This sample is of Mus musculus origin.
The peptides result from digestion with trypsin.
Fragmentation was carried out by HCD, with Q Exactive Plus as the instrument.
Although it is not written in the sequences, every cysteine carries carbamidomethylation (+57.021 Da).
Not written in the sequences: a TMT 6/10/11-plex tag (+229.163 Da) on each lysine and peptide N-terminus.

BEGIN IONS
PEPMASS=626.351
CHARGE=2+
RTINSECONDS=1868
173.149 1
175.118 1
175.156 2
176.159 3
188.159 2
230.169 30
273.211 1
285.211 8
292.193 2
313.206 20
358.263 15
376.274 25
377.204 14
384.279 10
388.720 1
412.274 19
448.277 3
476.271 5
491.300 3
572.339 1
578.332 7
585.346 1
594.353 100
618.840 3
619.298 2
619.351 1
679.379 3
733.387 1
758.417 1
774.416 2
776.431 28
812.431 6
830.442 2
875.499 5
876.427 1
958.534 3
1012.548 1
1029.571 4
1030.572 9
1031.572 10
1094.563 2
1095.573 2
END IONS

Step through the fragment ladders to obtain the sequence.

In neutral form, the 2+ precursor at m/z 626.351 has a mass of 1250.687 Da.

In the y series, reading runs from the C-terminus and begins at water plus a proton (19.018):
y1 376.274: +357.256 = K(+229.16)
y2 491.300: +115.026 = D
y3 578.332: +87.032 = S
y4 679.379: +101.047 = T
y5 776.431: +97.052 = P
y6 875.499: +99.068 = V
Last y ion to whole peptide (MH+): 376.20 = M(+15.99) with the terminal +229.16

b ions in order from the N-terminus, measured from a proton (1.007):
b1 377.204: +376.197 = M(+15.99) with the terminal +229.16
b2 476.271: +99.067 = V
b 876.427: +400.156 = an unassigned stretch
Last b ion to whole peptide (MH+, less water): 357.26 = K(+229.16)

The match is the peptide M(ox)VPTSDK. Its calculated mass is 1250.695 Da.

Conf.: confident
Marked peaks:
ion	m/z
y1+ +K	376.27
y2+ +D	491.30
y3+ +S	578.33
y4+ +T	679.38
y5+ +P	776.43
y5++	388.72
y6+ +V	875.50
b1+ +M(ox)	377.20
b2+ +V	476.27
b6+	876.43
y1-H2O+	358.26
y5-H2O+	758.42
b2-CH4SO+	412.27
b6-CH4SO+	812.43
a2+	448.28
p-CH4SO++	594.35
cleaved tag	230.17